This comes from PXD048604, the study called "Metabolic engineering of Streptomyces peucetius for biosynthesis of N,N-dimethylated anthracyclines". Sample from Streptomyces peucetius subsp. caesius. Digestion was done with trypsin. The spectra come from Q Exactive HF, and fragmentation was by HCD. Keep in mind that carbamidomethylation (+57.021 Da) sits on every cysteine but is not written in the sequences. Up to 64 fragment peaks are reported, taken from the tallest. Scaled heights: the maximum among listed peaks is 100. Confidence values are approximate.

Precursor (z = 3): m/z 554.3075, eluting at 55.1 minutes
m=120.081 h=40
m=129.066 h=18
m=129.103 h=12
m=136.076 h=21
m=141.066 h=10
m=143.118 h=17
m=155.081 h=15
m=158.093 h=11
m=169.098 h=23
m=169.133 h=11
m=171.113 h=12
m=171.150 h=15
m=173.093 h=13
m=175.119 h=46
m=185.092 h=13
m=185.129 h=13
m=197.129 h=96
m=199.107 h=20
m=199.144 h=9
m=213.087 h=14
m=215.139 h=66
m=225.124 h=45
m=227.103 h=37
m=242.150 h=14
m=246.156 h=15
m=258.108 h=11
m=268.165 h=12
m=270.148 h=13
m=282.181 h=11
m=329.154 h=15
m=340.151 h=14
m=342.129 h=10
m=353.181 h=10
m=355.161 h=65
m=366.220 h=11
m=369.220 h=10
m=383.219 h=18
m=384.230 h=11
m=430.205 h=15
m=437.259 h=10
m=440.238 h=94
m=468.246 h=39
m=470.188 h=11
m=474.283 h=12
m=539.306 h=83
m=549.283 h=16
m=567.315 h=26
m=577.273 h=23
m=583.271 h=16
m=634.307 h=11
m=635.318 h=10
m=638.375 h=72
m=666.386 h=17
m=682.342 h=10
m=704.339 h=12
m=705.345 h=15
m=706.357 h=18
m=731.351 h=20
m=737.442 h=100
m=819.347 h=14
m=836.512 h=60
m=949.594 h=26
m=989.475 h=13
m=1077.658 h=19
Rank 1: ELDPEQLVVVVGHAR, probability 98%
Formula: C73H121N21O23; Mass error: +3.8 ppm; Intensity explained: 62%; Backbone bonds with an ion: 10 of 14; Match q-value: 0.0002; Protein match: Bifunctional protein GlmU (glmU, A0ABY6I6D9); Order taken from the database: E1-E5
Fragment matches: 737.442: y7, 440.238: y4, 539.306: y5, 638.375: y6, 215.139: a2, 355.161: internal PEQ, 836.512: y8, 175.119: y1, 225.124: b2-H2O, 468.246: internal PEQL, 227.103: internal PE, 949.594: y9, 567.315: internal PEQLV, 199.107: internal PE-CO, 1077.658: y10, 383.219: y3, 666.386: internal PEQLVV, 171.150: internal VV-CO, 246.156: y2, 340.151: b3-H2O, 213.087: internal DP, 242.150: internal QL, 185.092: internal DP-CO, 470.188: internal DPEQ, 158.093: y1-NH3, 258.108: internal EQ, 342.129: internal DPE, 199.144: internal VV